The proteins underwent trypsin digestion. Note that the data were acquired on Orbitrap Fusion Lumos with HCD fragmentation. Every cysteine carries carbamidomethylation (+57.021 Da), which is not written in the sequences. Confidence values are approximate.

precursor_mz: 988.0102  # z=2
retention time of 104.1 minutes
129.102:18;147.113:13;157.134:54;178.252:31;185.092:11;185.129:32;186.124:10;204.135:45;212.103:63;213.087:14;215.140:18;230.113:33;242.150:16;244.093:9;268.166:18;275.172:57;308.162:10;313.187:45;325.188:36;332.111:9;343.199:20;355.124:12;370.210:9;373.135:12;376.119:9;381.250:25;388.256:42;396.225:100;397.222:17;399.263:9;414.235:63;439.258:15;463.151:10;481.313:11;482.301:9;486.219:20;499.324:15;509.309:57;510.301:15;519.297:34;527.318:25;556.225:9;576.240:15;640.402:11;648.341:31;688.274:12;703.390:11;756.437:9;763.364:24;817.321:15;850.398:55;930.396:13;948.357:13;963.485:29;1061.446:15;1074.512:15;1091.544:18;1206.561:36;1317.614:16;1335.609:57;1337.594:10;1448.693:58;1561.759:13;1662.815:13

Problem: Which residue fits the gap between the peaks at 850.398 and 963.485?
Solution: The peaks are 113.087 apart, matching leucine or isoleucine (L/I) with residue mass 113.084.

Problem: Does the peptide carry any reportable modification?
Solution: No modifications to list.

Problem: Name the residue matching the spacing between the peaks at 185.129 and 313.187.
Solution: It works out to 128.058, which fits glutamine (Q) (residue mass 128.059).

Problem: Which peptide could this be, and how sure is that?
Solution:
* AIQTLIEDQLSDEMLAGK 0.99

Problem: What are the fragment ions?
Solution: {"y1-H2O": 129.10, "y1": 147.11, "a2": 157.13, "b2": 185.13, "y2-H2O": 186.12, "y2": 204.14, "internal QT-H2O": 212.10, "internal TL": 215.14, "internal QT": 230.11, "internal IQ": 242.15, "internal DQ": 244.09, "y3": 275.17, "b3": 313.19, "internal IQT-H2O": 325.19, "internal SDE": 332.11, "internal IQT": 343.20, "internal EDQ-H2O": 355.12, "internal EDQ": 373.14, "internal DEM": 376.12, "y4": 388.26, "b4-H2O": 396.23, "b4": 414.24, "internal SDEM": 463.15, "internal IEDQ": 486.22, "a5": 499.32, "b5-H2O": 509.31, "y5": 519.30, "b5": 527.32, "b6": 640.40, "y6": 648.34, "y7": 763.36, "y8": 850.40, "y9": 963.49, "y10-NH3": 1074.51, "y10": 1091.54, "y11": 1206.56, "y12": 1335.61, "y13": 1448.69, "y15": 1662.82}

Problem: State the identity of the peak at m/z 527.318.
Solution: The signal at m/z 527.318 corresponds to b5, namely the first 5 residues (AIQTL), charge 1+.